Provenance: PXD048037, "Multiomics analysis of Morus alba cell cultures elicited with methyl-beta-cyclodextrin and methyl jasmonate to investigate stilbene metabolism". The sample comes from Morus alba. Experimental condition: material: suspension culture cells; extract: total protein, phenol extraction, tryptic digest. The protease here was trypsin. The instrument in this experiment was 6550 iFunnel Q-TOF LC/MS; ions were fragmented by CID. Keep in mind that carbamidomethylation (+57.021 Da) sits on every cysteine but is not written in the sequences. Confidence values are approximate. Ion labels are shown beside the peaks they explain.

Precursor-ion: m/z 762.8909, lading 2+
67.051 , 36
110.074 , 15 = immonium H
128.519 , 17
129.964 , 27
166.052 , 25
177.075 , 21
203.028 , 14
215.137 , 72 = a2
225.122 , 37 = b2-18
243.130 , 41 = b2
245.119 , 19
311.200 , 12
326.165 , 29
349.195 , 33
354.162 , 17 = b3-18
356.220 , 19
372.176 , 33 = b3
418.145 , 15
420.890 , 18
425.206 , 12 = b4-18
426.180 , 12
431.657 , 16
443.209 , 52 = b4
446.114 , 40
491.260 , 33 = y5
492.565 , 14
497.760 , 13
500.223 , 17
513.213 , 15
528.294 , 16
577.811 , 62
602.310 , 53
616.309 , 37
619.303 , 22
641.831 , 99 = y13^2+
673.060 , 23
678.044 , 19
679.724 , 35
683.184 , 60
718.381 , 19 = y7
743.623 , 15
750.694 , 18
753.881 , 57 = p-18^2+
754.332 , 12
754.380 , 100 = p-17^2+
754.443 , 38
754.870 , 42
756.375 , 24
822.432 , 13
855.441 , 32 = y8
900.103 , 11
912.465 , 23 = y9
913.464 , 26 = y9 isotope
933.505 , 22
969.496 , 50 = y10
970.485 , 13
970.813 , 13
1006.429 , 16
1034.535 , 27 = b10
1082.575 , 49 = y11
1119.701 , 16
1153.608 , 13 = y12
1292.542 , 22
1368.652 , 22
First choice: EIEAIGGHVQASASR
Confidence: 99%
Elemental formula: C63H105N21O23; Calculated monoisotopic mass: 1523.7692 Da; Precursor error: -1.3 ppm; Backbone bonds with an ion: 8 of 14; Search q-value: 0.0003; Neutral mass: 1523.767 Da; Residues the ladder does not order: E1-I2, V9-Q10, A11-R15